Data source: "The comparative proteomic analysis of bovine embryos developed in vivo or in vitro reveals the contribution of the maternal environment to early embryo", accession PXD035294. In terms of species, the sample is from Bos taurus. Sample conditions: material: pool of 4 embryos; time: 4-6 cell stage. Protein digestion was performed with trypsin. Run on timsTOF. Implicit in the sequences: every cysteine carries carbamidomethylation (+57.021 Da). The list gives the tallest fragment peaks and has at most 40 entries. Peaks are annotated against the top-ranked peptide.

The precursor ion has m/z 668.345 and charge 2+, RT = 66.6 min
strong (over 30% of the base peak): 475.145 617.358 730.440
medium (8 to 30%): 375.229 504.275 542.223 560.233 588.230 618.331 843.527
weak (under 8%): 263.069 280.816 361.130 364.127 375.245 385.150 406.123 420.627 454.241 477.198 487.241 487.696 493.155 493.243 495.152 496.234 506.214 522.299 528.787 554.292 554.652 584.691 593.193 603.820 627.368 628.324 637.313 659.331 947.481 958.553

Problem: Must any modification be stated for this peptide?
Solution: Affirmative: oxidation on M3.

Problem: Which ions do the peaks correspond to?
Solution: 375.229: y3; 504.275: y4; 617.358: y5; 730.440: y6; 843.527: y7; 958.553: y8; 603.820: y10²⁺; 493.155: b4; 487.241: y4-NH3; 475.145: b4-H2O; 588.230: b5-H2O; 659.331: parent-H2O²⁺; 263.069: int(M(+15.99)D); 477.198: int(TM(+15.99)DI)

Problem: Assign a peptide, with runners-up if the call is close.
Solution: ETM(+15.99)DILLEISR [0.99]